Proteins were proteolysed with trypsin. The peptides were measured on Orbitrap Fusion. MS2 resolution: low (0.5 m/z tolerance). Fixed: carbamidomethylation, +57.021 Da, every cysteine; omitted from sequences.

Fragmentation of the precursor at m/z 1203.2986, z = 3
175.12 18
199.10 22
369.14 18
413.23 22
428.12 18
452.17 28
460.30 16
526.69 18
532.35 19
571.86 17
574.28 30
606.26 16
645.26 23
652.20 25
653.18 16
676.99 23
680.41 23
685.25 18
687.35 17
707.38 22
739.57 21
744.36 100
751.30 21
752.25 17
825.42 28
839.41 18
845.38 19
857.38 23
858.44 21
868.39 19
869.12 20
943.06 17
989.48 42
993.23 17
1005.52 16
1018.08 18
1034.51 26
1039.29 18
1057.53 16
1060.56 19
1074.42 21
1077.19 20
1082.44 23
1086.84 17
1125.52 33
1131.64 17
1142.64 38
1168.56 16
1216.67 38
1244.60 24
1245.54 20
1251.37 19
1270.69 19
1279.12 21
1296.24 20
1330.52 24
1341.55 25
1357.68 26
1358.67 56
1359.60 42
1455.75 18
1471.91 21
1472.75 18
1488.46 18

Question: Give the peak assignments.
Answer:
mz,ion
175.12,y1
460.30,y4
532.35,b4
571.86,y11++
574.28,y5
645.26,b5
687.35,y6
744.36,y7
839.41,y8-H2O
989.48,b8
1077.19,y22++
1125.52,y23++
1131.64,b10
1142.64,y11
1216.67,a11
1244.60,b11
1245.54,b11 M+1
1270.69,y12
1357.68,y13
1358.67,b12
1359.60,b12 M+1
1455.75,b13

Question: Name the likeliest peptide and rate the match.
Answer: RLDFIQTDAAINPGNSGGPLVNSQGEVIGINTAIR
Match probability: 99%
Other candidates: nothing close

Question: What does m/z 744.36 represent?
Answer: The peak at m/z 744.36 comes from y7, that is, the last 7 residues (GINTAIR), charge 1+.